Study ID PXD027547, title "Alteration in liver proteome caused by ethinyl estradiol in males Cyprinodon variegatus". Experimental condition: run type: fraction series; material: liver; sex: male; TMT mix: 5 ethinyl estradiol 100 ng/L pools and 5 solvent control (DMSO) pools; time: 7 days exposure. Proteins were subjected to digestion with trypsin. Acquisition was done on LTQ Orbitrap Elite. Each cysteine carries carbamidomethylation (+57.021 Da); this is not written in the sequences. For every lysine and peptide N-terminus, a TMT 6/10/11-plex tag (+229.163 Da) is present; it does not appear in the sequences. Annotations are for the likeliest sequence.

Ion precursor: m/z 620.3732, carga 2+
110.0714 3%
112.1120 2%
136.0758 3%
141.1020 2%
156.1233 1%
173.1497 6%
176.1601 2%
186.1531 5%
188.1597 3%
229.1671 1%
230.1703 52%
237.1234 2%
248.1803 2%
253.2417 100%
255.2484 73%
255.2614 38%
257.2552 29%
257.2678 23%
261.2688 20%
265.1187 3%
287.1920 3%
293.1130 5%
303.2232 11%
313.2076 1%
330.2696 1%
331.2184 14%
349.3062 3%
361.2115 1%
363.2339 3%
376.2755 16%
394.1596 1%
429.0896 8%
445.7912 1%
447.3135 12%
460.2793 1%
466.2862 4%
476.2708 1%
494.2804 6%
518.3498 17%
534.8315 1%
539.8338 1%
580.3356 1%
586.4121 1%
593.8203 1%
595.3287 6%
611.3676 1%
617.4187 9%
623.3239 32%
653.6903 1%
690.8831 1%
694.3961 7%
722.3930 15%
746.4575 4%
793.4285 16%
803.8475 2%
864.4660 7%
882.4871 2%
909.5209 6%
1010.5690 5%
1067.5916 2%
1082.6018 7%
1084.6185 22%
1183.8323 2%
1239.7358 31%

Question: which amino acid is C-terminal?
Lysine (K)

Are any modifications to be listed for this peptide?
None to report.

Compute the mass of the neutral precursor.
In daltons, 1238.732, from (m/z − 1.00728) × 2.

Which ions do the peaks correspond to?
| m/z | ion |
|---|---|
| 376.28 | y1+ |
| 447.31 | y2+ |
| 518.35 | y3+ |
| 617.42 | y4+ |
| 746.46 | y5+ |
| 909.52 | y6+ |
| 331.22 | b1+ |
| 494.28 | b2+ |
| 623.32 | b3+ |
| 722.39 | b4+ |
| 793.43 | b5+ |
| 864.47 | b6+ |
| 476.27 | b2-H2O+ |
| 303.22 | a1+ |
| 466.29 | a2+ |
| 595.33 | a3+ |
| 694.40 | a4+ |
| 611.37 | precursor-H2O++ |
| 1239.74 | precursor+ |
| 136.08 | imm Y |
| 230.17 | intact tag |

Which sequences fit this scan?
TYEVAAK
Conf.: firm

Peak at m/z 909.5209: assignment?
Assignment for m/z 909.5209: y6+, i.e. the last 6 residues (YEVAAK), charge 1+.